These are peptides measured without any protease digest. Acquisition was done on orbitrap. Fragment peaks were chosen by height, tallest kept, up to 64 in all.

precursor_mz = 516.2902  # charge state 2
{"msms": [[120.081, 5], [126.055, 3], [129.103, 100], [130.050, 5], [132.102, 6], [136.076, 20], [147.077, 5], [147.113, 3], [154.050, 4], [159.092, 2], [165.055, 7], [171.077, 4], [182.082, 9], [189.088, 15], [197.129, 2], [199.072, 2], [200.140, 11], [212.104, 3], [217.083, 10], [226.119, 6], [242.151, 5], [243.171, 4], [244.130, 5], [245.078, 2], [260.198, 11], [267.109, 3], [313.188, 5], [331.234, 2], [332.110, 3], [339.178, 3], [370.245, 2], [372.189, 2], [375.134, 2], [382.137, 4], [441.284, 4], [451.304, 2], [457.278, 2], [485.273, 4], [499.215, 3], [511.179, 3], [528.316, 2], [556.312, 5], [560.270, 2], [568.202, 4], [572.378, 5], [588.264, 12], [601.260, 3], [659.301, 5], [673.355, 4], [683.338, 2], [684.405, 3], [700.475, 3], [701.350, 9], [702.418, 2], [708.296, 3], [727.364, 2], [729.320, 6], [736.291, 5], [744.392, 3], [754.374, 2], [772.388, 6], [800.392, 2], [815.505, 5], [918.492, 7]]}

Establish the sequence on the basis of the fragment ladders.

The precursor has m/z 516.2902 and charge 2+, which gives a neutral mass of 1030.566 Da.

The y ions, taken from the C-terminus, build up from water plus a proton (19.018):
y1 132.102: +113.084 = L/I
y2 260.198: +128.096 = K
y3 331.234: +71.036 = A
y(n) 572.378: +241.144 = a gap (could be L/I + Q, in either order)
y(n) 700.475: +128.097 = K
y(n) 815.505: +115.030 = D
Delta mass, final y ion to intact peptide (MH+): 216.07 = a gap (could be D + T, or E + S, in either order)

Start at 1.007 (a proton) and follow the b series from the N-terminus:
b2 217.083: +216.076 = a gap (could be C + L/I, or D + T, or E + S, in either order)
b3 332.110: +115.027 = D
b(n) 588.264: +256.154 = a gap (could be K + Q, in either order)
b(n) 701.350: +113.086 = L/I
b(n) 772.388: +71.038 = A
MH+ minus water minus the last b ion: 241.17 = a gap (could be K + L/I, in either order)

Given the precursor mass, the b ion at 588.264 and the y ion at 572.378 break bonds that are 128.06 apart: a gap (could be Q, or A + G, in either order)

These steps get as far as [gap 216.076]DK[gap 128.06]LAKL, leaving the gaps open. Leu and Ile weigh the same, so both are written L.

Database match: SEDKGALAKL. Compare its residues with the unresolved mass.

- SE: calculated 216.075, observed 216.076
- GA: calculated 128.059, observed 128.06
Total: 1030.566 Da calculated, 1030.566 Da from the precursor.

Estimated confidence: confident, 99%
Ion assignments:
mz,ion
132.10,y1
260.20,y2
331.23,y3
572.38,y6
700.48,y7
815.51,y8
217.08,b2
332.11,b3
588.26,b6
701.35,b7
772.39,b8
243.17,y2-NH3
199.07,b2-H2O
499.22,b5-H2O
683.34,b7-H2O
754.37,b8-H2O
189.09,a2
560.27,a6
673.36,a7
744.39,a8
242.15,internal GAL
313.19,internal GALA
370.25,internal KGAL
372.19,internal DKGA